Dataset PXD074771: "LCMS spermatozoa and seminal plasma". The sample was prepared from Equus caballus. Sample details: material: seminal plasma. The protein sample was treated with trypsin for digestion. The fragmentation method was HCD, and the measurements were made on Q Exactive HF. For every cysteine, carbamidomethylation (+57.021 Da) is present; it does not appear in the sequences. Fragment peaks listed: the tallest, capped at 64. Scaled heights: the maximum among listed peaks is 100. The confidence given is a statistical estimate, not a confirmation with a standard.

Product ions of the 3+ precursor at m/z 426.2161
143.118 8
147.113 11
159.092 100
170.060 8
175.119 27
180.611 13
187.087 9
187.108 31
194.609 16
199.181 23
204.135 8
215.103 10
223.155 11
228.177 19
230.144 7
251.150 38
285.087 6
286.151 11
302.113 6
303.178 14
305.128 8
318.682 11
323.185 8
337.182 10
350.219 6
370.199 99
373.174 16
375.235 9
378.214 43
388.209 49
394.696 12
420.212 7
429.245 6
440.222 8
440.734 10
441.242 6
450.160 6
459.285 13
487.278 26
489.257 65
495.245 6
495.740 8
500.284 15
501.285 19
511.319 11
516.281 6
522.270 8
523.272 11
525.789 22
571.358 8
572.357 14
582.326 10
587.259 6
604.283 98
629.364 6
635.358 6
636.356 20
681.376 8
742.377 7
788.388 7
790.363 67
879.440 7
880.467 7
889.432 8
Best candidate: HLHVWDWQR, secure
Formula: C60H81N19O13
Calculated monoisotopic mass: 1275.6261 Da
Error: +0.3 ppm
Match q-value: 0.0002
Source protein: Methanethiol oxidase (SELENBP1, F7CI32)
Location: 342-350
Organism: Equus caballus
Order taken from the database: H1-L2
Fragment assignments:
143.118 8 ?
147.113 11 ?
159.092 100 immonium W
170.060 8 ?
175.119 27 y1
180.611 13 ?
187.087 9 ?
187.108 31 ?
194.609 16 b3^2+
199.181 23 ?
204.135 8 ?
215.103 10 ?
223.155 11 a2
228.177 19 ?
230.144 7 ?
251.150 38 b2
285.087 6 ?
286.151 11 y2-NH3
302.113 6 internal WD
303.178 14 y2
305.128 8 ?
318.682 11 ?
323.185 8 ?
337.182 10 b5^2+
350.219 6 internal LHV
370.199 99 b3-H2O
373.174 16 ?
375.235 9 ?
378.214 43 ?
388.209 49 b3
394.696 12 b6^2+
420.212 7 parent-H2O^3+
429.245 6 ?
440.222 8 ?
440.734 10 ?
441.242 6 ?
450.160 6 ?
459.285 13 a4
487.278 26 b4
489.257 65 y3
495.245 6 ?
495.740 8 ?
500.284 15 ?
501.285 19 ?
511.319 11 ?
516.281 6 ?
522.270 8 ?
523.272 11 ?
525.789 22 ?
571.358 8 ?
572.357 14 ?
582.326 10 ?
587.259 6 y4-NH3
604.283 98 y4
629.364 6 ?
635.358 6 ?
636.356 20 ?
681.376 8 ?
742.377 7 ?
788.388 7 b6
790.363 67 y5
879.440 7 ?
880.467 7 ?
889.432 8 y6
Likely also present: LLGIGGHLSPQGK (3+, m/z 426.25): 147.113 -> y1; 204.135 -> y2; 429.245 -> y4; 516.281 -> y5; 629.364 -> y6; 880.467 -> y9